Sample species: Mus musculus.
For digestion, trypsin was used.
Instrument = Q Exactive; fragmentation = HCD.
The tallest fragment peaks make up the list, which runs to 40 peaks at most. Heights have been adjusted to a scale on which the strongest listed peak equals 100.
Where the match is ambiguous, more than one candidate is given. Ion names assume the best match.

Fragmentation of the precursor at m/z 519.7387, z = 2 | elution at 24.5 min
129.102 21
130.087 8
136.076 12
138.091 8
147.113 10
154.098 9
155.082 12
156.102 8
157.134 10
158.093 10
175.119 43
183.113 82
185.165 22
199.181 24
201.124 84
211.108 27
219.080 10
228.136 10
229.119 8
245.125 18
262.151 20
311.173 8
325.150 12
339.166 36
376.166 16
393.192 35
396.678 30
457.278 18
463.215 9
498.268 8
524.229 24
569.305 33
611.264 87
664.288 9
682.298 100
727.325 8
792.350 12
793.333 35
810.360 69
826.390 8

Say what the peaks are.
y1 +R (175.119); y2 +S (262.151); y3 +M (393.192); y4 +M (524.229); y5 +S (611.264); y6 +A (682.298); y7 +Q (810.360); b2 +EV (229.119); y1-NH3 (158.093); y2-NH3 (245.125); y3-NH3 (376.166); y6-H2O (664.288); y7-H2O (792.350); y7-NH3 (793.333); y7-H2O++ (396.678); b2-H2O (211.108); b3-H2O (339.166); a2 (201.124); int. SM (219.080); int. VQ (228.136)

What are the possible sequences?
EVQASMMSR
P(correct): 0.99